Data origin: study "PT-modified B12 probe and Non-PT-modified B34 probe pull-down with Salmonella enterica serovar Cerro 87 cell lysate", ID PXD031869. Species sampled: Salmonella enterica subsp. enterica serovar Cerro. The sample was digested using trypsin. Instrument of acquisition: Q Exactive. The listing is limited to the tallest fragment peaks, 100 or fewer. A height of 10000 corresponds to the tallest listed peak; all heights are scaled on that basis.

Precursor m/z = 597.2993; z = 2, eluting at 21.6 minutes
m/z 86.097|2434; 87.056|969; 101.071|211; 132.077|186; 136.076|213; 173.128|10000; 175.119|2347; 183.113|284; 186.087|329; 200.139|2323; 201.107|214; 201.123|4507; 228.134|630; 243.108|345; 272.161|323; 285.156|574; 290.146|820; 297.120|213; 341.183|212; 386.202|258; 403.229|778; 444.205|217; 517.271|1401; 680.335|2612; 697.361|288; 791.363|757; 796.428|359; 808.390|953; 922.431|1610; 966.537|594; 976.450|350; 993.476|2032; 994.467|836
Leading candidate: SLANQYNIDR 0.99
Calculated mass: 1192.5836 Da; Precursor error: +0.3 ppm; Cleavages seen: 8 of 9; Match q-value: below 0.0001; Precursor neutral mass: 1192.584 Da; Order not shown by the fragments: S1-L2
Assignments: imm. L/I (86.097), imm. N (87.056), imm. Q (101.071), imm. Y (136.076), a2 (173.128), y1 (175.119), b2-18 (183.113), internal AN (186.087), internal NI-28 (200.139), b2 (201.123), internal NI (228.134), internal NQ (243.108), b3 (272.161), y2 (290.146), b4 (386.202), y3 (403.229), y4 (517.271), y5 (680.335), b7 (791.363), y6 (808.390), y7 (922.431), y8-17 (976.450), y8 (993.476)